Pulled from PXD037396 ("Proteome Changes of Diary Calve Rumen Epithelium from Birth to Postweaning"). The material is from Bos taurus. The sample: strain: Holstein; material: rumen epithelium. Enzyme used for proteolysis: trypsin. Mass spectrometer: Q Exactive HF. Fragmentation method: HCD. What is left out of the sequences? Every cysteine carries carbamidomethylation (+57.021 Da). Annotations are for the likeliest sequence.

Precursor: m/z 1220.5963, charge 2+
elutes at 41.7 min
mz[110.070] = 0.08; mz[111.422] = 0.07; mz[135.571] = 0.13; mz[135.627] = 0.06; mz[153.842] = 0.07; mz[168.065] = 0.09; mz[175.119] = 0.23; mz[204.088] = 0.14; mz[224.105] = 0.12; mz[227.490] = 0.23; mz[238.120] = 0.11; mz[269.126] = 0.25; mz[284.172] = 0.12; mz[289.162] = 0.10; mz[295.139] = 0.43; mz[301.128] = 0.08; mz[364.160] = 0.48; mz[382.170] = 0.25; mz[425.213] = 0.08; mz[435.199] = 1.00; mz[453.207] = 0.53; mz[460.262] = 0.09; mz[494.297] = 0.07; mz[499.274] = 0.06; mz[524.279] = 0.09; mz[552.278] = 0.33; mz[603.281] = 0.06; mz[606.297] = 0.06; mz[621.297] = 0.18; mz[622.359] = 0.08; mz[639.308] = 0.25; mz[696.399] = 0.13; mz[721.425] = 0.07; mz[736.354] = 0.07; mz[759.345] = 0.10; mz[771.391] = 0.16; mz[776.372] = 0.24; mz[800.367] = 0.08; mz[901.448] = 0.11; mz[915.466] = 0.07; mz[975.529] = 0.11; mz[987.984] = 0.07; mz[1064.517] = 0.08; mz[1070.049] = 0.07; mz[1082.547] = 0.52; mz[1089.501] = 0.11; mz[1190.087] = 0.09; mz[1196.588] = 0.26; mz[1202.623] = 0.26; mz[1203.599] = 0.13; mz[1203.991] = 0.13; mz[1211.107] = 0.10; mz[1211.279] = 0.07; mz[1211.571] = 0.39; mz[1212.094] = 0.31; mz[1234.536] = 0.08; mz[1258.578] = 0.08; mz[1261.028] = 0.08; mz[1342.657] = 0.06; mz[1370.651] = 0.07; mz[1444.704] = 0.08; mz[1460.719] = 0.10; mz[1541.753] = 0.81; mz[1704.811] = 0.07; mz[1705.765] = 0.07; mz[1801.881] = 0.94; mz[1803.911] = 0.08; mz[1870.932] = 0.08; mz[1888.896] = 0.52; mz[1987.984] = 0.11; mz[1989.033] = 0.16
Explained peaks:
- immonium H, 110.070
- b3, 238.120
- y2, 284.172
- b4, 295.139
- b5-H2O, 364.160
- b5, 382.170
- a6, 425.213
- b6-H2O, 435.199
- b6, 453.207
- a7, 524.279
- b7, 552.278
- b8-H2O, 621.297
- b8, 639.308
- y6, 696.399
- b9, 736.354
- y14²⁺, 771.391
- y16²⁺, 901.448
- y10-H2O, 1064.517
- y10, 1082.547
- y11, 1196.588
- prec-H2O²⁺, 1211.571
- prec-NH3²⁺, 1212.094
- y13, 1444.704
- y14, 1541.753
- y15, 1704.811
- y16, 1801.881
- y17-H2O, 1870.932
- y17, 1888.896
- y18, 1987.984
Matches: {"(+26.02)-GGPGSAVSPYPTFNPSSDVEALHK": "90%"}
Calculated mass: 2439.1707 Da | Precursor error: +3.0 ppm | Cleavages seen: 13 of 23 | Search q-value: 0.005 | Precursor neutral mass: 2439.178 Da | Stretches of unproven order: G1-P3, T12-F13, P15-D18, V19-L22, H23-K24